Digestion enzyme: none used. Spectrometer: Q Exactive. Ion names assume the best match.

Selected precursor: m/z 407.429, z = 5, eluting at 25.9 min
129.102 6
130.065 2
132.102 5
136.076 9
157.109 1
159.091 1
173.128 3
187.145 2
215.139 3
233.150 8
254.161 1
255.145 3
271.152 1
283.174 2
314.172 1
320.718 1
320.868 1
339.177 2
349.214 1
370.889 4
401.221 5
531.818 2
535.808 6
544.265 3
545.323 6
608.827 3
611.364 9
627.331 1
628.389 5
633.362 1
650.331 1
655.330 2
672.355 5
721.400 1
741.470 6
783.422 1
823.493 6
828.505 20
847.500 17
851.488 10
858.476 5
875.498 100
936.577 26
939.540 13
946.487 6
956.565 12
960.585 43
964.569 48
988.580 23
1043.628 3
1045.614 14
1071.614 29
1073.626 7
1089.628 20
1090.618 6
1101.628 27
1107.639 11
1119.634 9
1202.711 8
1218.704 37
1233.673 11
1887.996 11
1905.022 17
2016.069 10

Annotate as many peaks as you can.
imm(Y)	136.076
imm(W)	159.091
y2-H2O	254.161
y2-NH3	255.145
y9(2+)	535.808
internal NRSW	544.265
y10-NH3(2+)	608.827
y5-NH3	611.364
y5	628.389
b5-NH3	655.330
b5	672.355
y6	741.470
b6-NH3	783.422
y7	828.505
y8-NH3	939.540
b7-NH3	946.487
y8	956.565
y10	1233.673
y15-NH3	1887.996
y15	1905.022

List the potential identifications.
KNRSWKYNQSISLRRP [99%]

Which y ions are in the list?
y5, y6, y7, y8, y9, y10 and y15.

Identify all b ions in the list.
b5.

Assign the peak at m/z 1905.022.
The m/z 1905.022 peak is y15, meaning the last 15 residues (NRSWKYNQSISLRRP), charge 1+.

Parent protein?
Solute carrier family 53 member 1 (XPR1, Q9UBH6), residues 657 to 672.